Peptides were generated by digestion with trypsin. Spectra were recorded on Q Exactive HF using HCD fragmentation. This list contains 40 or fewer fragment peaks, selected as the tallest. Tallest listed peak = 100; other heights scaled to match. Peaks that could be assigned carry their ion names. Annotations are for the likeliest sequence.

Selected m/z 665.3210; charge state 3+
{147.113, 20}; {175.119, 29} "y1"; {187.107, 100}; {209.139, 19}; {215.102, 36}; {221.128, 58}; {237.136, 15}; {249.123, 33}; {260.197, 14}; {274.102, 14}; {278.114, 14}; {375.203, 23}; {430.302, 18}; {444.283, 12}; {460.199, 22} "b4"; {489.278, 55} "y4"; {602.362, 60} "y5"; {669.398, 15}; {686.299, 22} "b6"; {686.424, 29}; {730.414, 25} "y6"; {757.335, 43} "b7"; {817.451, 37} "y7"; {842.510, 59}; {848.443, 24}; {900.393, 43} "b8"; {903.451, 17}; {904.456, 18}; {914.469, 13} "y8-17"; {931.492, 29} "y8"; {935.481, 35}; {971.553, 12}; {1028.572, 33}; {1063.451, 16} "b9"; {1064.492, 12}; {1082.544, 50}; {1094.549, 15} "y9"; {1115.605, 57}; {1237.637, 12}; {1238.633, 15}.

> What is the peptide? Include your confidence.
KESDPEAE(me)YNSQLSNLR
Confidence in the match: probable, 90%

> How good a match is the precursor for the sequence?
We calculate m/z 665.3202, so the error is +1.2 ppm.